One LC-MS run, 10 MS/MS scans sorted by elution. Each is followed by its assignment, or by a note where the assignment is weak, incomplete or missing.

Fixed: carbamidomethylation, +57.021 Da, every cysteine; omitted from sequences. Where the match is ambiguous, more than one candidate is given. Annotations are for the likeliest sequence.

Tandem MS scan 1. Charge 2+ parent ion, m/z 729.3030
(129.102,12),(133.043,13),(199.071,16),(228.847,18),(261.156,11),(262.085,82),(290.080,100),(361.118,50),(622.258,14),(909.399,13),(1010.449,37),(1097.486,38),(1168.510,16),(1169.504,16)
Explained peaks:
y2: 261.156
y5: 622.258
y8: 909.399
y9: 1010.449
y10: 1097.486
y11: 1168.510
b2: 290.080
b3: 361.118
y1-H2O: 129.102
a1: 133.043
a2: 262.085
y11 M+1: 1169.504
Best hit: CEASTSSLNSCNK, 99%

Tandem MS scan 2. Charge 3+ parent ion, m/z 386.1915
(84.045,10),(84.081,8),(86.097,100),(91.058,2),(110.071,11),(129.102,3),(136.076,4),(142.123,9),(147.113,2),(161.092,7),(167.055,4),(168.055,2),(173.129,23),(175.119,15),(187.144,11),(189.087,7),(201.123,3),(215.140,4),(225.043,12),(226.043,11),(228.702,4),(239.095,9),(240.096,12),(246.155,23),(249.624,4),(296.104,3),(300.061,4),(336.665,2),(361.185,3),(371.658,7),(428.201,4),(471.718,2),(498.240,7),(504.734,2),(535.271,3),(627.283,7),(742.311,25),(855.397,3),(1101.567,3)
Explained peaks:
y1: 175.119
y2: 246.155
y3: 361.185
y4: 498.240
y4++: 249.624
y5: 627.283
y6: 742.311
y6++: 371.658
y7: 855.397
y7++: 428.201
y8++: 471.718
b2: 215.140
a2: 187.144
internal TS-CO: 161.092
internal SI-CO: 173.129
internal TS: 189.087
internal SI: 201.123
imm E-H2O: 84.045
imm L/I: 86.097
imm H: 110.071
Best hit: ITSIDEHDAR, 99%

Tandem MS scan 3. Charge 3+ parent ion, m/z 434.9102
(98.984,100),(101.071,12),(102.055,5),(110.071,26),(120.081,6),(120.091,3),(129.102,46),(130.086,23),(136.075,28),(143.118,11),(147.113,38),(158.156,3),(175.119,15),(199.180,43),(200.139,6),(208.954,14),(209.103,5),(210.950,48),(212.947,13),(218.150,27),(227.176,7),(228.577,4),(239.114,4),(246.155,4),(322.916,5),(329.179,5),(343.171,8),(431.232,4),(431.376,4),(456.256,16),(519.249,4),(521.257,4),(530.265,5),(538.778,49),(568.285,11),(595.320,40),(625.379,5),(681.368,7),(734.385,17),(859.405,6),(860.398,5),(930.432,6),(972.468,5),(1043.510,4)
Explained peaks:
y1: 147.113
y2: 218.150
y6: 734.385
y9++: 538.778
y10++: 595.320
b2: 227.176
y1-H2O: 129.102
y1-NH3: 130.086
y2-H2O: 200.139
y3-NH3: 329.179
y9-NH3++: 530.265
a2: 199.180
internal ARD: 343.171
internal LARD: 456.256
imm Q: 101.071
imm Y: 136.075
Best hit: ILARDPQYQAK, 99%

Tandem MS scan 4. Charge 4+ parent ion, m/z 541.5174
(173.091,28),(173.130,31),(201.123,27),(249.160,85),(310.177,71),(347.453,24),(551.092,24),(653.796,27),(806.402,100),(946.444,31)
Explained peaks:
y2: 310.177
y16++: 946.444
b2: 201.123
a2: 173.130
Best hit: VTATNTHGSHSVEQQYIYK, 60%

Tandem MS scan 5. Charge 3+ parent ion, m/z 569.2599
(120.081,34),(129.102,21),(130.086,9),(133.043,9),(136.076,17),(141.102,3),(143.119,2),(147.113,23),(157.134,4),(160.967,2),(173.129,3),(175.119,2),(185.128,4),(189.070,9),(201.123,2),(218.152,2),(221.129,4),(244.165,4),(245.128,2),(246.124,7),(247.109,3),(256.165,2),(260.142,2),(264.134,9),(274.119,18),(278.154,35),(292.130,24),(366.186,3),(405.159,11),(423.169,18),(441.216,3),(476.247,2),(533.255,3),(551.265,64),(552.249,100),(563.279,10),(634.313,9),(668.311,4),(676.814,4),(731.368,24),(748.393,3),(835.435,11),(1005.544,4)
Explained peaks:
y1: 147.113
y2: 218.152
y6: 476.247
y7: 563.279
y8: 634.313
y9: 731.368
y9++: 366.186
b6: 668.311
y1-H2O: 129.102
y1-NH3: 130.086
y2-NH3: 201.123
internal CFP: 405.159
imm F: 120.081
imm C(cam): 133.043
imm Y: 136.076
Best hit: KSMSAYCFPASGGSGAK, 90%

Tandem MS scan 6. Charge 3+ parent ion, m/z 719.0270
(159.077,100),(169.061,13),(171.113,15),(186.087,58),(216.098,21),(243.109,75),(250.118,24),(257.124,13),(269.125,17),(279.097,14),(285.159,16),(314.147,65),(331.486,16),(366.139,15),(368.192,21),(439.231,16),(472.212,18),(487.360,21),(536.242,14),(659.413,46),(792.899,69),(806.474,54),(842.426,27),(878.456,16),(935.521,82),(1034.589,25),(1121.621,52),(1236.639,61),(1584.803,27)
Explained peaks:
y4: 487.360
y6: 659.413
y7: 806.474
y8: 935.521
y9: 1034.589
y10: 1121.621
y11: 1236.639
y14: 1584.803
y14++: 792.899
y15++: 842.426
b2: 159.077
b3: 216.098
b6: 472.212
internal AV: 171.113
internal GQ: 186.087
internal GGQ: 243.109
internal GQA: 257.124
internal YD: 279.097
internal AGGQ: 314.147
Best hit: SAGGQAVANYDSVEFGDKIVK, 99%

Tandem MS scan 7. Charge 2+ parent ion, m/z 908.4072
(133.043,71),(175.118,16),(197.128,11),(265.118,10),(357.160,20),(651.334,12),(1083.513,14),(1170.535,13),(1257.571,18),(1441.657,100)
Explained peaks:
y1: 175.118
y5: 651.334
y9: 1083.513
y10: 1170.535
y11: 1257.571
y13: 1441.657
b2-H2O: 197.128
b3-H2O: 357.160
imm C(cam): 133.043
Best hit: LTCPSSSTEMATMMIR, 90%

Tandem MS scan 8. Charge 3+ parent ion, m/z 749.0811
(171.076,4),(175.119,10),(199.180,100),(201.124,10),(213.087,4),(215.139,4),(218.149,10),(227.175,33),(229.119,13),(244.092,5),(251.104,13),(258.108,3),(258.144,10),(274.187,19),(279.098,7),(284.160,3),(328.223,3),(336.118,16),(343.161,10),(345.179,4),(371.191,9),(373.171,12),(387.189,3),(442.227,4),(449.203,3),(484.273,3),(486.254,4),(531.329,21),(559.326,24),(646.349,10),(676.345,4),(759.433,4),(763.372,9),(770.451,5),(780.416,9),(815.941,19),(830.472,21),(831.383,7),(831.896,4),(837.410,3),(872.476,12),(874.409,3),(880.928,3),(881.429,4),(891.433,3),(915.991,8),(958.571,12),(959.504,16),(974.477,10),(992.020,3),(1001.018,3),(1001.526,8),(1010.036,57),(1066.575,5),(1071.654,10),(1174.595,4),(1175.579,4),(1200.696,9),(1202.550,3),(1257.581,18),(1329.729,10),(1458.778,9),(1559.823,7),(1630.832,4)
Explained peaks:
y1: 175.119
y2: 274.187
y4: 531.329
y5: 646.349
y6: 759.433
y7: 830.472
y8: 958.571
y9: 1071.654
y10: 1200.696
y11: 1329.729
y12: 1458.778
y13: 1559.823
y13++: 780.416
y14++: 815.941
y15++: 872.476
y16++: 915.991
y17++: 959.504
y18++: 1010.036
y19++: 1066.575
b2: 227.175
b3: 328.223
b11: 1174.595
y18-H2O++: 1001.018
y18-NH3++: 1001.526
b5-H2O: 484.273
a2: 199.180
internal SL: 201.124
internal IT: 215.139
internal KE: 258.144
internal DKE: 373.171
Best hit: IITSSLATEEELKAIDKEVR, 99%
Apparently also in the isolation window: IDTGVVSGDEVSIHYDPMIAK (3+), giving y2 218.149, b2 229.119, b4 387.189, b5 486.254, y5 559.326, y8 974.477

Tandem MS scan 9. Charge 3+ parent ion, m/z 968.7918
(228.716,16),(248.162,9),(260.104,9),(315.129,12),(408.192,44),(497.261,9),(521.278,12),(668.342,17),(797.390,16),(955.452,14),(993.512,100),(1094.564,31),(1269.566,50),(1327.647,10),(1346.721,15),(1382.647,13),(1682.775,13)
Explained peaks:
y2: 248.162
y3: 408.192
y4: 521.278
y5: 668.342
y6: 797.390
y8: 993.512
y8++: 497.261
y9: 1094.564
b8: 955.452
b11: 1269.566
b12: 1382.647
b15: 1682.775
internal ANE: 315.129
Best hit: IGWFDQHANEALNGEQTPVEFLCTK, 90%

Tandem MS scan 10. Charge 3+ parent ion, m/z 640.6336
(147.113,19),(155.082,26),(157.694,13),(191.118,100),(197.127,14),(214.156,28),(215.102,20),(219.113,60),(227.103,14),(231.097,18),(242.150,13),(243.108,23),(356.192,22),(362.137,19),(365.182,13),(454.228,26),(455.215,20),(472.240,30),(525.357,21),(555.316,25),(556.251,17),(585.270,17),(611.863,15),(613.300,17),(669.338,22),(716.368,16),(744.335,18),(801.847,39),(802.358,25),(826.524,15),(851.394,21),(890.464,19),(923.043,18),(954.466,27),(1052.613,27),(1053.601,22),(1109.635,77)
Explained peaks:
y1: 147.113
y3: 365.182
y10++: 613.300
y12++: 744.335
y13++: 801.847
y14++: 851.394
b2: 219.113
a2: 191.118
Best hit: AFVDFDDFIRAEESMK, 90%
Apparently also in the isolation window: QITEMLPGILNQLGPESLTHLKK (4+), giving b2 242.150, b4 472.240, b6 716.368, y9 1052.613, y10 1109.635

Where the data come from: organism=Caenorhabditis elegans. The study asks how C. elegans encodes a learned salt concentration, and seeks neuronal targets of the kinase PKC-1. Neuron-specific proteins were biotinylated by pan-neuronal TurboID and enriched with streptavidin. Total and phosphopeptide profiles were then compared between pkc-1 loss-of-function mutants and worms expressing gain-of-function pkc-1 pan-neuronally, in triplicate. Sample conditions: material: whole animals, neuronal proteins labelled by TurboID; genotype: pan-neuronal pkc-1(A160E) gain of function; pan-neuronal TurboID; time: young adult; extract: streptavidin-enriched proteins, total peptides. The sample was digested using trypsin. Data were collected with HCD fragmentation on Q Exactive HF.